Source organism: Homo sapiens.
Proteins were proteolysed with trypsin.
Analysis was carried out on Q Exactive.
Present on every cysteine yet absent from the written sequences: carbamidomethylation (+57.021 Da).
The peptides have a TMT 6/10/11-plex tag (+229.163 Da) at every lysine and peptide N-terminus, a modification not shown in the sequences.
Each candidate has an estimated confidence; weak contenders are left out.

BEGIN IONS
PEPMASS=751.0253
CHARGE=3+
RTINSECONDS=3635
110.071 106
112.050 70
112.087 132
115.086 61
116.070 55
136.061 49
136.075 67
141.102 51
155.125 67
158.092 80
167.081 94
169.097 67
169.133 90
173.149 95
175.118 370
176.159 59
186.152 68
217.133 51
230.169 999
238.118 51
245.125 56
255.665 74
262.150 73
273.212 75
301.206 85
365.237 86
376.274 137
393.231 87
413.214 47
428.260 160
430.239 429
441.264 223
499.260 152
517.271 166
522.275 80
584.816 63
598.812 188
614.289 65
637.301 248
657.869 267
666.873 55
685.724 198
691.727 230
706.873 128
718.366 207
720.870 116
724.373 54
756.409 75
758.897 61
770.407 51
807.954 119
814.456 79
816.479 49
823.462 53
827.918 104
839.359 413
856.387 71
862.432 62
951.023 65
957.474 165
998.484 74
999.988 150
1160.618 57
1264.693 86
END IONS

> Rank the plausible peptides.
YEDSDKPFVDS[Phospho]PASR
Conf.: 99%

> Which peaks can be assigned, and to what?
112.087  immonium R-NH3
136.075  immonium Y
141.102  internal PA-CO
158.092  y1-NH3
169.097  internal PA
175.118  y1
230.169  tag ion
245.125  y2-NH3
262.150  y2
365.237  a1
393.231  b1
413.214  y4-NH3
430.239  y4
499.260  y5-H3PO4
522.275  b2
598.812  b6^2
614.289  y6-H3PO4
637.301  b3
657.869  y10-H3PO4^2
718.366  parent-H3PO4^3
720.870  b8^2
758.897  y12-H3PO4^2
770.407  b9^2
827.918  b10^2
839.359  b5
856.387  y13-H2O^2
862.432  b11-H3PO4^2
957.474  y9-H3PO4

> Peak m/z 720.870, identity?
m/z 720.870 is due to b8^2, that is, the first 8 residues (YEDSDKPF), charge 2+.